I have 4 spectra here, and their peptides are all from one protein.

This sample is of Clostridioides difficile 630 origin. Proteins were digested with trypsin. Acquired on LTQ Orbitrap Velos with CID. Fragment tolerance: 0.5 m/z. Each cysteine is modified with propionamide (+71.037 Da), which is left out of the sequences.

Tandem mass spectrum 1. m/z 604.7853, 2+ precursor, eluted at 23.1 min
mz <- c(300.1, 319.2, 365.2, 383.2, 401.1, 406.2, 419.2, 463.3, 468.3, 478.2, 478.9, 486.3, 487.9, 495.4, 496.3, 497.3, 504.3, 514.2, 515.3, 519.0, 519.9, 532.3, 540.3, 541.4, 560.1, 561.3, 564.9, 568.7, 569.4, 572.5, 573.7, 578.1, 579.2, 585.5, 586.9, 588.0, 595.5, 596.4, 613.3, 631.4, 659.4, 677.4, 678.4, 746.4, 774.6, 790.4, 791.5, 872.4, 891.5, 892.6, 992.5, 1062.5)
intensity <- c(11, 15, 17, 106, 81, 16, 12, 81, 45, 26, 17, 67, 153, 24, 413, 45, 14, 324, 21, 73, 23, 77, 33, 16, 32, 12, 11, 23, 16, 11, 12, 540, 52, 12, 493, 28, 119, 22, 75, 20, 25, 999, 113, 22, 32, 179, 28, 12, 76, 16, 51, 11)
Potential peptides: {"ESTTIVDGSGDK": "confident"}
Fragment assignments: y3 = 319.2, y4 = 406.2, y5 = 463.3, y6 = 578.1, y7 = 677.4, y8 = 790.4, y9 = 891.5, y10 = 992.5, y11++ = 540.3, b5 = 532.3, b6 = 631.4, b7 = 746.4, y7-H2O = 659.4, y10-H2O++ = 487.9, b4-H2O = 401.1, b5-H2O = 514.2, b6-H2O = 613.3, precursor-H2O++ = 595.5, y6 iso1 = 579.2, y7 iso1 = 678.4, y8 iso1 = 791.5, y9 iso1 = 892.6

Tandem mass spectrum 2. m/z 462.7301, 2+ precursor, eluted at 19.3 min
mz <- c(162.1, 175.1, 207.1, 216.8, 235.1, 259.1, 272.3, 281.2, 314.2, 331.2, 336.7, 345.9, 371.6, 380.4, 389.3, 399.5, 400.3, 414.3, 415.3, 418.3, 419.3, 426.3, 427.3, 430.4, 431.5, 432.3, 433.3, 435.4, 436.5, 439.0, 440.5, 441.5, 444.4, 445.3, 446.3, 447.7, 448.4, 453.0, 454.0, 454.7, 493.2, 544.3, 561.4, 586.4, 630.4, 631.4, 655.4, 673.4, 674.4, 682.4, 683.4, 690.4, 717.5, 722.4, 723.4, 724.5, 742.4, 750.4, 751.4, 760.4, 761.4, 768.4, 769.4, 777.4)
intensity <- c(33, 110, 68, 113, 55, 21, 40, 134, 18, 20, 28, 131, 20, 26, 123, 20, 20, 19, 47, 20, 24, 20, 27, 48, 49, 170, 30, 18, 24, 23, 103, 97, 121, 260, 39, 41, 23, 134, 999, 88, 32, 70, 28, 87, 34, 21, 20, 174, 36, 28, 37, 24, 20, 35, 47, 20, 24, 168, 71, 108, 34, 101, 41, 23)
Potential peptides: {"FSEETRR": "confident"}
Fragment assignments: y1 = 175.1, y2 = 331.2, y3 = 432.3, y4 = 561.4, y4++ = 281.2, y5 = 690.4, y6 = 777.4, y6++ = 389.3, b2 = 235.1, b4 = 493.2, b6 = 750.4, y3-NH3 = 415.3, y4-NH3 = 544.3, y5-NH3 = 673.4, y6-NH3 = 760.4, a2 = 207.1, y5++ or b3-H2O = 345.9, precursor-H2O++ = 454.0, y3 iso1 = 433.3, y5-NH3 iso1 = 674.4, b6 iso1 = 751.4, y6-NH3 iso1 = 761.4

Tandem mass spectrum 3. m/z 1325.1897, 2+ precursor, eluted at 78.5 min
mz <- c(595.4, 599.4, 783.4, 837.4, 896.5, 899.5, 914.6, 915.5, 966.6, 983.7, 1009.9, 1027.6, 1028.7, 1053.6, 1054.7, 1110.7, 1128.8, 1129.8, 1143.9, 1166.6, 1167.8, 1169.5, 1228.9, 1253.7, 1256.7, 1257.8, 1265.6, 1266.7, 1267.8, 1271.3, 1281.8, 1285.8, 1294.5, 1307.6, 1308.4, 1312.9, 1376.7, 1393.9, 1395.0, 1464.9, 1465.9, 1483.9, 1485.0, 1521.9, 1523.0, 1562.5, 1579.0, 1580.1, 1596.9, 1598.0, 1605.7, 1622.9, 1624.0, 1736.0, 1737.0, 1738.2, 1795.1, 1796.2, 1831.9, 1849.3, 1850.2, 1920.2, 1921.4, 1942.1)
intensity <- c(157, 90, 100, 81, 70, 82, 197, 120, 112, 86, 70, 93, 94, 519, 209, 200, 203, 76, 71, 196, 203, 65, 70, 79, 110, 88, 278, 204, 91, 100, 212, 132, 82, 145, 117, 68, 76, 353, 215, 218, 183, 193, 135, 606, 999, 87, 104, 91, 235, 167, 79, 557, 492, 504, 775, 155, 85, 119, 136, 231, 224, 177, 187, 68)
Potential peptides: {"EMLQDIAILTGAQVISEELGYDLK": "confident"}
Fragment assignments: y5 = 595.4, y7 = 837.4, y8 = 966.6, y9 = 1053.6, y10 = 1166.6, y11 = 1265.6, y12 = 1393.9, y13 = 1464.9, y14 = 1521.9, y15 = 1622.9, y16 = 1736.0, y17 = 1849.3, y18 = 1920.2, b8 = 914.6, b9 = 1027.6, b10 = 1128.8, b12 = 1256.7, b14 = 1483.9, b15 = 1596.9, b18 = 1942.1, y12-NH3 = 1376.7, b5-H2O = 599.4, b7-H2O = 783.4, b8-H2O = 896.5, b10-H2O = 1110.7, b11-H2O = 1167.8, b15-H2O = 1579.0, b17-H2O = 1795.1, a12 = 1228.9, b8 iso1 = 915.5, y9 iso1 = 1054.7, b10 iso1 = 1129.8, b12 iso1 = 1257.8, y11 iso1 = 1266.7, y12 iso1 = 1395.0, b14 iso1 = 1485.0, b15-H2O iso1 = 1580.1, b15 iso1 = 1598.0, y15 iso1 = 1624.0, y17 iso1 = 1850.2, y18 iso1 = 1921.4

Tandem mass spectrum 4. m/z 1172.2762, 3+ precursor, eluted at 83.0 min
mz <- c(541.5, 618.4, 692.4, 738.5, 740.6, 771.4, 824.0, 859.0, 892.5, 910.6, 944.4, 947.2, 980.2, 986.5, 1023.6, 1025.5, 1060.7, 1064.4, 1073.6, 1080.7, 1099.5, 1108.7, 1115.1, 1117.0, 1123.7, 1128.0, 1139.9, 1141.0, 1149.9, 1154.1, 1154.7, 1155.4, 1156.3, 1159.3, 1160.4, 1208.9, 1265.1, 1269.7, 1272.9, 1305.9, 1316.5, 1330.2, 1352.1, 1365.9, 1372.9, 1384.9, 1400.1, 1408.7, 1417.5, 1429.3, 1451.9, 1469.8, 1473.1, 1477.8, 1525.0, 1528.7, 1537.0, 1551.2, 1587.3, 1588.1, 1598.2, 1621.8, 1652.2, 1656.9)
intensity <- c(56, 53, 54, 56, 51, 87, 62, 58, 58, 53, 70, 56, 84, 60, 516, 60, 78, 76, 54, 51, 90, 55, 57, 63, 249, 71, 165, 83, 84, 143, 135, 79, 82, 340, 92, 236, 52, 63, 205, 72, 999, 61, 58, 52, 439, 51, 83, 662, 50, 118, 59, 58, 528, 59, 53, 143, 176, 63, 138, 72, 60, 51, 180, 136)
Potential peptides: {"IVETQEAISQVASISAGDEEVGKLIAEAMEIVGK": "confident"}
Fragment assignments: y10 = 1060.7, y18++ = 944.4, y19++ = 980.2, y20++ = 1023.6, y22++ = 1123.7, y23++ = 1159.3, y24++ = 1208.9, y25++ = 1272.9, y26++ = 1316.5, y27++ = 1372.9, y28++ = 1408.7, y29++ = 1473.1, y30++ = 1537.0, y31++ = 1587.3, y32++ = 1652.2, b7 = 771.4, b10 = 1099.5, b12 = 1269.7, b14 = 1469.8, b27++ = 1384.9, b14-H2O = 1451.9, a15 or y30-NH3++ = 1528.7

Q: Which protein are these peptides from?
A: Chaperonin GroEL (groEL, Q18CT5).

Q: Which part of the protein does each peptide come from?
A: FSEETRR (7-13), IVETQEAISQVASISAGDEEVGKLIAEAMEIVGK (136-169), EMLQDIAILTGAQVISEELGYDLK (285-308), ESTTIVDGSGDK (326-337).

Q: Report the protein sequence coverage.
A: A total of 77 of 542 residues (14%).